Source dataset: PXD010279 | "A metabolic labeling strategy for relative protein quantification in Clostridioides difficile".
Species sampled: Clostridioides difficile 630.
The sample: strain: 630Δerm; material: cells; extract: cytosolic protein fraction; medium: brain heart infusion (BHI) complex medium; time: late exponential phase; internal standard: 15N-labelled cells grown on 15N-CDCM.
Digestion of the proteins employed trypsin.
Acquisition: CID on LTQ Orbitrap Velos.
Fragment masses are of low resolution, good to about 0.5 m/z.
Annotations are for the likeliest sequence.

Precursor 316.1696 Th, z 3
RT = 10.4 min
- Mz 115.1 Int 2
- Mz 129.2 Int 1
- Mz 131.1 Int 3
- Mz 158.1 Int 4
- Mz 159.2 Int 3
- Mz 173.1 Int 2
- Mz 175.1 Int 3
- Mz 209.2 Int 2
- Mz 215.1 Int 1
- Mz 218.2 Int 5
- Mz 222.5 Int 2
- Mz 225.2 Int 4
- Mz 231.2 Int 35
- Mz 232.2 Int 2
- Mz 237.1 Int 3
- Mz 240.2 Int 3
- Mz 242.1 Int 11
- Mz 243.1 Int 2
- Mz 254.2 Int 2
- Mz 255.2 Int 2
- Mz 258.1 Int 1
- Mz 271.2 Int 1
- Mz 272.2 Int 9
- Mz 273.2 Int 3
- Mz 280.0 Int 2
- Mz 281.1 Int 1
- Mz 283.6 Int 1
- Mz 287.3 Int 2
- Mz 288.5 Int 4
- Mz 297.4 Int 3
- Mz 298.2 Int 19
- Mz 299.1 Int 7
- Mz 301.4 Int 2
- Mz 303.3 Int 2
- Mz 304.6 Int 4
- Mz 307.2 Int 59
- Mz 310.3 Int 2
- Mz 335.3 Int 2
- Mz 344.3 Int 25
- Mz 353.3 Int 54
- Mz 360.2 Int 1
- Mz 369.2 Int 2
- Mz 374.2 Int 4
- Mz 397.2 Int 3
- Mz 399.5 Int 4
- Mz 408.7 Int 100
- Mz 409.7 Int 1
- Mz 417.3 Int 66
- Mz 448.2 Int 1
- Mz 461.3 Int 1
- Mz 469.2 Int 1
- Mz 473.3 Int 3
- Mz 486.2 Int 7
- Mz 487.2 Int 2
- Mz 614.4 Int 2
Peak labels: 175.1 y1 | 231.2 y4^2 | 353.3 y6^2 | 417.3 y7^2 | 242.1 b2 | 486.2 b4 | 158.1 y1-NH3 | 344.3 y6-H2O^2 | 487.2 b4 iso1
Possible peptides:
- IQEDTGKR | 99%
Monoisotopic mass: 945.4880 Da | Intensity explained: 42% | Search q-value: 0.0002 | Neutral mass: 945.487 Da | Residues the ladder does not order: E3-D4, T5-K7